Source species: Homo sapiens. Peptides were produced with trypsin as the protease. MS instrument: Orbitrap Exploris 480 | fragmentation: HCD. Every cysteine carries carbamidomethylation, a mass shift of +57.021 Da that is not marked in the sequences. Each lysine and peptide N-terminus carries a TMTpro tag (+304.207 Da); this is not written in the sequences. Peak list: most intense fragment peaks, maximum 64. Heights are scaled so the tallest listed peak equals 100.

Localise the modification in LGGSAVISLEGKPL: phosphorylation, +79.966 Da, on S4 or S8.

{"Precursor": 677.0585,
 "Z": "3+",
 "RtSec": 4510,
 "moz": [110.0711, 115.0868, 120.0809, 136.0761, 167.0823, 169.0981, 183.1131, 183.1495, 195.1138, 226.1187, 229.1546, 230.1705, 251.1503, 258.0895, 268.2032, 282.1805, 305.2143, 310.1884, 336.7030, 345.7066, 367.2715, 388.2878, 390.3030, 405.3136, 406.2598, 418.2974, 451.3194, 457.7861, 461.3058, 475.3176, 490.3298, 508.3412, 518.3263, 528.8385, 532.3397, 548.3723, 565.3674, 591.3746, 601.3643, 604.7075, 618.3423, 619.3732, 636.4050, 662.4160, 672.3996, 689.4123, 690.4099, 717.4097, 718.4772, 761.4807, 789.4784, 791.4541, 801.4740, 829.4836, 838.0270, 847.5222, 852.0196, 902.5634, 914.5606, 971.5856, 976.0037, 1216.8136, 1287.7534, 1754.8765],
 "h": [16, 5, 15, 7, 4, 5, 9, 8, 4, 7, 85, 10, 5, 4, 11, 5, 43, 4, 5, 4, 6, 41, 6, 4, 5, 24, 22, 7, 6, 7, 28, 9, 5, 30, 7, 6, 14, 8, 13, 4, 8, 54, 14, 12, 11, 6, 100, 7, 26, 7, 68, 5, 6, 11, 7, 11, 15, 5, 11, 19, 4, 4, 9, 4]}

The fragment evidence, b4 at 619.3732, b5 at 690.4099 and b6 at 789.4784, agrees with S8 but not with S4. Modification site S8, peptide LGGSAVIS[+79.9663]LEGKPL.

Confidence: high
Fragment matches:
- 229.1546: y2
- 305.2143: tag ion
- 390.3030: a1
- 418.2974: b1
- 475.3176: b2
- 490.3298: int. GK
- 532.3397: b3
- 591.3746: a4
- 601.3643: b4-H2O
- 619.3732: b4
- 662.4160: a5
- 672.3996: b5-H2O
- 690.4099: b5
- 718.4772: y4
- 761.4807: a6
- 789.4784: b6
- 847.5222: y5
- 852.0196: b12-H3PO4^2+
- 902.5634: b7
- 971.5856: b8-H3PO4